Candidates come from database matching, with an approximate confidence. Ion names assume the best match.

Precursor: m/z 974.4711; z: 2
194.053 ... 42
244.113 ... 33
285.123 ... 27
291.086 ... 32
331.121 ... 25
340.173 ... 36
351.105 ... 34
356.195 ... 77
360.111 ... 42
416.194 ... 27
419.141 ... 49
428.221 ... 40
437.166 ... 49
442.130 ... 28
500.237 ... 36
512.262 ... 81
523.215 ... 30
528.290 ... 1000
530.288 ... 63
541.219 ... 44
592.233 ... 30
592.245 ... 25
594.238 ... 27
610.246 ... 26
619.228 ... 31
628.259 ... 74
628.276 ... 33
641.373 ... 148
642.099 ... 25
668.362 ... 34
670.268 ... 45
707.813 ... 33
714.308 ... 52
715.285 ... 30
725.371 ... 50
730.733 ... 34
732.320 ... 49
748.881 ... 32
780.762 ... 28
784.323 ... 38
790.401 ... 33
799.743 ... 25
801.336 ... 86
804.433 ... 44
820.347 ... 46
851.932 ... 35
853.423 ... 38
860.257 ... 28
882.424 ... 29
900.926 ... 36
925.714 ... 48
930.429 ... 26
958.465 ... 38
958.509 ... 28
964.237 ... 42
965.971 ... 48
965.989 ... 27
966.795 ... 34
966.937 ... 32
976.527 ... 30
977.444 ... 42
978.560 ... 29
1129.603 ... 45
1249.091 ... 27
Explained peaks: y5 (528.29), y6 (641.37), b8-H2O (801.34), b3 (356.20), b6-NH3 (628.26), b7-H2O (714.31), b7 (732.32), p-NH3^2+ (965.97), y10 (1129.60), y7 (804.43), y16^2+ (853.42), b7-NH3 (715.29)
Shortlist:
- QNIDSSSSPDIYIPQAGR [probable, 90%]
Error: -2.9 ppm
Explained intensity: 48%
Bond coverage: 7 of 17
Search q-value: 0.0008
Protein match: Legumin A-like (LOC101489278, A0A1S2XSB9)
Protein positions: 346-363
Taxon: Cicer arietinum
Stretches of unproven order: Q1-N2, D4-S7, P9-I11, P14-R18

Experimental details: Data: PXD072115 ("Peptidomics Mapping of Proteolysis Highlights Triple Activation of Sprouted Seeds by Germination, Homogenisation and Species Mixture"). The study examines how germination, homogenisation of sprouts and co-incubation of homogenates from different species enhance proteolysis of seed proteins. Peptides released from chickpea, lentil, mung bean and broccoli were profiled in soaked seeds, sprouted seeds, and homogenised sprouts incubated alone or mixed with other species. Mass spectrometer: timsTOF Pro.